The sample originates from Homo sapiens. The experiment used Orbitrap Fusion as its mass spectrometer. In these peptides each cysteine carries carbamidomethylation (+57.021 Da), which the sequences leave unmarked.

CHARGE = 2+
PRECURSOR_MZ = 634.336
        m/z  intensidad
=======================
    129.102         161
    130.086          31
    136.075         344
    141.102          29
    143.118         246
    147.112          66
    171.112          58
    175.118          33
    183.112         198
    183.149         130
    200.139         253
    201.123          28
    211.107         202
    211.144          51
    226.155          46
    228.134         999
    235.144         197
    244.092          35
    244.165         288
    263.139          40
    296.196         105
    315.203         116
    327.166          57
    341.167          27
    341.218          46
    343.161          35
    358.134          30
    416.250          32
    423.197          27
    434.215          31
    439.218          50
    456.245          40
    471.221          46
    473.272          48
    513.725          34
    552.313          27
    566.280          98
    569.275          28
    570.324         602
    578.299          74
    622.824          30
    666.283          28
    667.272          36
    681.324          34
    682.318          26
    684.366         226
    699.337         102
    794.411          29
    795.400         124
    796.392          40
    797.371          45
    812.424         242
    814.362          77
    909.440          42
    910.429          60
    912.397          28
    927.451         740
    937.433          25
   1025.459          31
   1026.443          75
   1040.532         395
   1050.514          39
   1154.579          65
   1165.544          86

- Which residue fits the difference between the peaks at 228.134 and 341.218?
  That is a gap of 113.084, so it matches leucine or isoleucine (L/I) (residue mass 113.084).

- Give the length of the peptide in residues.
  10 residues.

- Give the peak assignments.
  699.337: y5, 812.424: y6, 1040.532: y8, 228.134: b2, 341.218: b3, 456.245: b4, 681.324: y5-H2O, 682.318: y5-NH3, 341.167: y5-H2O^2, 794.411: y6-H2O, 795.400: y6-NH3, 211.107: b2-NH3, 439.218: b4-NH3, 200.139: a2, 244.092: int(DQ), 796.392: y6-NH3+i

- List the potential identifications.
  NLIDLDDQRR[+10.0083]
Confidence in the match: 99%
Other contenders: none

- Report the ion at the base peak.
  It is b2 at m/z 228.134: the first 2 residues (NL), charge 1+.

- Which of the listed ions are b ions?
  b2, b3 and b4.

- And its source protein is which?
  Osmosensitive cation channel TMEM63C (TMEM63C, Q9P1W3), residues 261 to 270.

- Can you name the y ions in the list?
  y5, y6 and y8.